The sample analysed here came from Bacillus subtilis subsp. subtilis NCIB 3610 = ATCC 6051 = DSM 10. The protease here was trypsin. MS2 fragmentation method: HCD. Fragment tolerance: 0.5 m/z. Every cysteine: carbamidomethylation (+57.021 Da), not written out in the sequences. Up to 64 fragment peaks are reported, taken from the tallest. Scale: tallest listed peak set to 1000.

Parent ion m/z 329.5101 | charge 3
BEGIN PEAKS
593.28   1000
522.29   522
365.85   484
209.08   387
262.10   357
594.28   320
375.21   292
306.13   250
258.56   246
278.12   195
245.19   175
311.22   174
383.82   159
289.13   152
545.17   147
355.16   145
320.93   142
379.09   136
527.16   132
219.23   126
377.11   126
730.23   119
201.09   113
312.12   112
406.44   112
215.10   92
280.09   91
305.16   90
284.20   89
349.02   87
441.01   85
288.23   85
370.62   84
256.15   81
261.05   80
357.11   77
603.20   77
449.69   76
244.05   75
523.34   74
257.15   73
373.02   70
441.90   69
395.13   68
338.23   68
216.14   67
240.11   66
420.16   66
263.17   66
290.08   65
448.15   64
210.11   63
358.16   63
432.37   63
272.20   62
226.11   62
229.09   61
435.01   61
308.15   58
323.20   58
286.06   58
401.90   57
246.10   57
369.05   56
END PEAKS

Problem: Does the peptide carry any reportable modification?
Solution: No.

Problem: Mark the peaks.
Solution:
262.10  y2 +SR
375.21  y3 +L
522.29  y4 +F
593.28  y5 +A
730.23  y6 +H
365.85  y6(2+)
288.23  y5-H2O(2+)
448.15  b5-NH3
229.09  a3
523.34  y4 iso1
594.28  y5 iso1

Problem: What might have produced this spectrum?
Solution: ANAHAFLSR
Confidence: 99%
Runners-up: -

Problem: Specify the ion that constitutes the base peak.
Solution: m/z 593.28 = y5; the last 5 residues (AFLSR), charge 1+.

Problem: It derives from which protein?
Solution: Uncharacterized protein YfmB (yfmB, O34626), residues 94 to 102.

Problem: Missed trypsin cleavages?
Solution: None present.